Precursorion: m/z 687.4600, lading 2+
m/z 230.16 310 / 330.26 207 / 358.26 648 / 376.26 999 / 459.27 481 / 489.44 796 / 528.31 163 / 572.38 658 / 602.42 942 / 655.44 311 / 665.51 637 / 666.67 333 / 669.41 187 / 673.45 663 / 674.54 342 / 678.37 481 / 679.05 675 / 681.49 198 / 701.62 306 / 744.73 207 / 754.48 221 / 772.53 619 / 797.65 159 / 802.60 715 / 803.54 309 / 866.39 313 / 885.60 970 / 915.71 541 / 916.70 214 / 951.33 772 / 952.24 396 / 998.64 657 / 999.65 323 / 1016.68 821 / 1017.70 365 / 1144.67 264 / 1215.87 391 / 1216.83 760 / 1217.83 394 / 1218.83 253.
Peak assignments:
mz,ion
376.26,y1 +K[+229.1629]
489.44,y2 +I
602.42,y3 +L
701.62,y4 +V
802.60,y5 +T
915.71,y6 +L
1016.68,y7 +T
358.26,b1 +[+229.1629]-Q
459.27,b2 +T
572.38,b3 +L
673.45,b4 +T
772.53,b5 +V
885.60,b6 +L
998.64,b7 +I
655.44,b4-H2O
754.48,b5-H2O
330.26,a1
678.37,p-H2O++
674.54,b4 isotope
803.54,y5 isotope
916.70,y6 isotope
999.65,b7 isotope
1017.70,y7 isotope
Candidate: [+229.1629]-QTLTVLIK[+229.1629] [secure]
Mods: a TMT 6/10/11-plex tag on the N-terminus and a TMT 6/10/11-plex tag on K8; Elemental formula: C58[13C]8H118N12[15N]2O16; Calculated mass: 1372.9059 Da; Precursor error: -0.4 ppm; Bonds covered: 7 of 7; Protein match: Protocadherin gamma-C3 (PCDHGC3, Q9UN70); Protein positions: 642-649; Protein's organism: Homo sapiens; Neutral mass: 1372.905 Da

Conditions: Sample: Homo sapiens. Enzymatic digestion was performed using trypsin. Fragmentation by CID; spectra measured on Orbitrap Fusion. Fragment m/z values are accurate only to about 0.5.